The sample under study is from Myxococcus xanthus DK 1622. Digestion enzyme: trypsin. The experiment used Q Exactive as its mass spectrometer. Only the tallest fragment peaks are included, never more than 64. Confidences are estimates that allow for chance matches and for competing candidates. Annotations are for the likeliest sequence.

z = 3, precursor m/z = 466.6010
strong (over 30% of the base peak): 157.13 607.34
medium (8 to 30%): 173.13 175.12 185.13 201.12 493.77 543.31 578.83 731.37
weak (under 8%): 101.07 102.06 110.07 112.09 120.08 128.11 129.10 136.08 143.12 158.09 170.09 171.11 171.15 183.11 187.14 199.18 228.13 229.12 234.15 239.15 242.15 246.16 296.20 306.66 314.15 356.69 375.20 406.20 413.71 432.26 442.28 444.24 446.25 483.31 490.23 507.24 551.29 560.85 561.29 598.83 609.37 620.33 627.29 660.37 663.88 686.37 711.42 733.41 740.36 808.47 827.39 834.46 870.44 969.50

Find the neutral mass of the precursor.
1396.781 Da, from (m/z − 1.00728) × 3.

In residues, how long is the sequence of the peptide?
The peptide has 14 residues.

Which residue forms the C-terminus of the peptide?
Arginine, R.

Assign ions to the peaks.
y1 +R	175.12
y4 +SGS	406.20
y7 +PVE	731.37
y8²⁺ +R	444.24
y9²⁺ +V	493.77
y10²⁺ +V	543.31
y11²⁺ +A	578.83
y12²⁺ +G	607.34
y13²⁺ +L	663.88
b2 +AL	185.13
b3 +G	242.15
y1-NH3	158.09
y8-NH3	870.44
a2	157.13
internal LG-CO	143.12
internal LG	171.11
internal GAV	228.13
E immonium	102.06
R-NH3 immonium	112.09

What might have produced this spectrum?
ALGAVVRPVESGSR (very high, 99%)

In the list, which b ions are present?
b2 and b3.